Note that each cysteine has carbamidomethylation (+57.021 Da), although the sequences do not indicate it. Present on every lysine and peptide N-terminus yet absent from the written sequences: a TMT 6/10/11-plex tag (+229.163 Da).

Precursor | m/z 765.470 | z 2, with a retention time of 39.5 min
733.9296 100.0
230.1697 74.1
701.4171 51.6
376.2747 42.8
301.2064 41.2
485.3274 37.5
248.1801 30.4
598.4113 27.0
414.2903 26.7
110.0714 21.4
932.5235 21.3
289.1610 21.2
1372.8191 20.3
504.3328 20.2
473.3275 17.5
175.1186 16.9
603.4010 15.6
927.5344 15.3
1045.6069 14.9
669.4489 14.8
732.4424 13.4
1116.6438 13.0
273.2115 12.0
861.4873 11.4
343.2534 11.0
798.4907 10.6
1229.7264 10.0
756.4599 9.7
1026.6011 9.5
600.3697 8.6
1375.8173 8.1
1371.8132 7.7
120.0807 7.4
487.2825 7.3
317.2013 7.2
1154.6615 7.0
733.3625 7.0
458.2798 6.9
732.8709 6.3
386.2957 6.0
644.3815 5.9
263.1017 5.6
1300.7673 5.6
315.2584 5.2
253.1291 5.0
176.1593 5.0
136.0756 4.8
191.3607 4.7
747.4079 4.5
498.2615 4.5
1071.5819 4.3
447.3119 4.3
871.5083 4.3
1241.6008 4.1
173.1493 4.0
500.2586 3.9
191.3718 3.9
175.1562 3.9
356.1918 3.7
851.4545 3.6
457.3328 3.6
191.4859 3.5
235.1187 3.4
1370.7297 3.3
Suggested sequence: ALALAEEVQK 99%
Mods: only the fixed ones
Formula: C63[13C]8H122N14[15N]2O20
Monoisotopic mass: 1528.9230 Da
Explained intensity: 50%
Bond coverage: 9 of 9
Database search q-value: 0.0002
Measured neutral mass: 1528.925 Da
Residues whose order the peaks leave open: none
Ions assigned: {"whole tag": 230.1697, "a1": 273.2115, "b1": 301.2064, "y1": 376.2747, "a2": 386.2957, "b2": 414.2903, "a3": 457.3328, "b3": 485.3274, "y2": 504.3328, "b4": 598.4113, "y3": 603.4010, "b5": 669.4489, "y4": 732.4424, "precursor-H2O(2+)": 756.4599, "b6": 798.4907, "y5": 861.4873, "b7": 927.5344, "y6": 932.5235, "b8": 1026.6011, "y7": 1045.6069, "y8": 1116.6438, "b9": 1154.6615, "y9": 1229.7264}

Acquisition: Sample species: Oceanidesulfovibrio marinus. Sample details: run type: fraction series; strain: CS1; material: cells. Proteolytic enzyme: trypsin. Spectra were acquired by HCD fragmentation; the instrument was Q Exactive Plus.